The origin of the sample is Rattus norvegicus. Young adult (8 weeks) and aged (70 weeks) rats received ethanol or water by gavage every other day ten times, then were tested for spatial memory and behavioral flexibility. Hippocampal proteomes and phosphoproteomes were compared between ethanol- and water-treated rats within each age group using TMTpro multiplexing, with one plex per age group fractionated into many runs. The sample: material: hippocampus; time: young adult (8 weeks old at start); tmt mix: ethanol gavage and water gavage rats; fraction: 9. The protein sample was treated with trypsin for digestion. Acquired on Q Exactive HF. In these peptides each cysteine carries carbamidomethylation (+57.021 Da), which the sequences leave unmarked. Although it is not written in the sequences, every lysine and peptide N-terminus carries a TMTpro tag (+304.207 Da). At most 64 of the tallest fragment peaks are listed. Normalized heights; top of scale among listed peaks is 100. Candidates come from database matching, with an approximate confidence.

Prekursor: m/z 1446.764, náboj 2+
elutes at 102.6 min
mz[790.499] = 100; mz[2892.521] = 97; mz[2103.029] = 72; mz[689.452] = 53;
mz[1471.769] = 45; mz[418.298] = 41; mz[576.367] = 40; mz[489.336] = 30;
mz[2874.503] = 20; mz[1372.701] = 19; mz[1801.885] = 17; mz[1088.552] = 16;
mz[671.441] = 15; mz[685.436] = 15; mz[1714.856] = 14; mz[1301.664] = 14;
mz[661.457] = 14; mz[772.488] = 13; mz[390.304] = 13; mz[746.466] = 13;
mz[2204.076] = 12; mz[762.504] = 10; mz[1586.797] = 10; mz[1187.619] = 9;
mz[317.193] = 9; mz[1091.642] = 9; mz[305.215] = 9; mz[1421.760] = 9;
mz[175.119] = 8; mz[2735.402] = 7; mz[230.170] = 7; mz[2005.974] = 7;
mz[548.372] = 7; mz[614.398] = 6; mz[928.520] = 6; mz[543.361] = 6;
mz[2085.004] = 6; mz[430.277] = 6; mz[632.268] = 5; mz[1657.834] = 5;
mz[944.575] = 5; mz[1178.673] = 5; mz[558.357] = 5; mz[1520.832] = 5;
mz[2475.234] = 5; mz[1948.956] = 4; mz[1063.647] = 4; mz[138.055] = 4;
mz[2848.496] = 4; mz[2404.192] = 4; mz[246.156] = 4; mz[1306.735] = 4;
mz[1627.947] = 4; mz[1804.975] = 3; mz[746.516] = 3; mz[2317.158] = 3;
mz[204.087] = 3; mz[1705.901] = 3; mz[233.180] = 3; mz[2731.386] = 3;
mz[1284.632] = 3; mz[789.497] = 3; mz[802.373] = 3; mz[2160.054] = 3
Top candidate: LASLTPGFSGADVANVCNEAALIAAR (0.99)
PTMs: only the fixed ones
Calculated monoisotopic mass: 2891.5136 Da
Cleavages seen: 24 of 25
Protein: AFG3 like matrix AAA peptidase subunit 2 (Afg3l2, F1LN92)
Protein positions: 508-533
Measured neutral mass: 2891.513 Da
Annotated peaks: 175.12 [y1]; 246.16 [y2]; 305.22 [intact tag]; 317.19 [y3]; 390.30 [a1]; 418.30 [b1]; 430.28 [y4]; 489.34 [b2]; 543.36 [y5]; 548.37 [a3]; 558.36 [b3-H2O]; 576.37 [b3]; 614.40 [y6]; 661.46 [a4]; 671.44 [b4-H2O]; 685.44 [y7]; 689.45 [b4]; 762.50 [a5]; 772.49 [b5-H2O]; 790.50 [b5]; 928.52 [y9]; 944.58 [b7]; 1063.65 [a8]; 1088.55 [y10]; 1091.64 [b8]; 1178.67 [b9]; 1187.62 [y11]; 1284.63 [y12-NH3]; 1301.66 [y12]; 1306.74 [b11]; 1372.70 [y13]; 1421.76 [b12]; 1471.77 [y14]; 1520.83 [b13]; 1586.80 [y15]; 1657.83 [y16]; 1705.90 [b15]; 1714.86 [y17]; 1801.89 [y18]; 1804.98 [b16]; 1948.96 [y19]; 2005.97 [y20]; 2085.00 [y21-H2O]; 2103.03 [y21]; 2204.08 [y22]; 2317.16 [y23]; 2404.19 [y24]; 2475.23 [y25]; 2892.52 [p]